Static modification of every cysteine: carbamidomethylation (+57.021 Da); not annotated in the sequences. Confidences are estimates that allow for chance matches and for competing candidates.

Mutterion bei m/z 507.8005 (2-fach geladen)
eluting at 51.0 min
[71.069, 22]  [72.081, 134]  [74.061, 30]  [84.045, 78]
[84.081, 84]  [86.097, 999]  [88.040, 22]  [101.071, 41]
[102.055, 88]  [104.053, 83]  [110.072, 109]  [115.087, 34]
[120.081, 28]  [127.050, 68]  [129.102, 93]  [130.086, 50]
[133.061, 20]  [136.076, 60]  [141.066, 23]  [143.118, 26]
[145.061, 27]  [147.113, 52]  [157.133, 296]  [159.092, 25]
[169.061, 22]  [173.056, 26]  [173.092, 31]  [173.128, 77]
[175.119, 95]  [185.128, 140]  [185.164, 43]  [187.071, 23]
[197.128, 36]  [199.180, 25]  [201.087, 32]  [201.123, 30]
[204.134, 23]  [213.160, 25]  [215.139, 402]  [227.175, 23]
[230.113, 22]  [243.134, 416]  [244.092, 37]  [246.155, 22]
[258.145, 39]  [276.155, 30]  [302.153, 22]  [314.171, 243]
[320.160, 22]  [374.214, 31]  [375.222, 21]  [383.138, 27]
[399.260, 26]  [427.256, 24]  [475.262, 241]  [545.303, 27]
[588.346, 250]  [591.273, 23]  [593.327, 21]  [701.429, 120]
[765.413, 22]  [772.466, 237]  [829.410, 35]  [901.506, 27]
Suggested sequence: LEALITQAR
Confidence: 0.99
Other contenders: none
Chemical formula: C44H79N13O14 | Error: -0.5 ppm | Cleavages seen: 8 of 8 | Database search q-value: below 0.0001 | Protein match: Signal recognition particle subunit SRP68 (srp68, A0A8C4HVI8) | Residues: 245-253 | Order not shown by the fragments: none
Interpreted peaks: 86.10 -> L/I immonium; 243.13 -> b2; 215.14 -> a2; 157.13 -> internal AL-28; 588.35 -> y5; 314.17 -> b3; 475.26 -> y4; 772.47 -> y7; 185.13 -> internal AL; 701.43 -> y6; 175.12 -> y1; 102.06 -> E immonium; 84.05 -> E-18 immonium; 101.07 -> Q immonium; 201.09 -> internal EA; 173.09 -> internal EA-28; 374.21 -> y3; 74.06 -> T immonium; 901.51 -> y8; 399.26 -> a4; 199.18 -> internal LI-28; 427.26 -> b4; 227.18 -> internal LI; 230.11 -> internal TQ; 246.16 -> y2

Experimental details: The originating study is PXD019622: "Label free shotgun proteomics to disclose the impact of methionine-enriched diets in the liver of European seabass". The biological source of the sample is Dicentrarchus labrax. European seabass juveniles were fed plant-based diets with four dietary methionine levels (0.77%, 1%, 1.36% and 1.66% w/w; 1% is the reference diet) for 85 days in triplicate tanks. Liver proteomes of three fish per tank (nine per diet) were compared by label-free shotgun proteomics to assess the hepatic response to methionine supplementation. Enzyme: trypsin. Spectra from Q Exactive.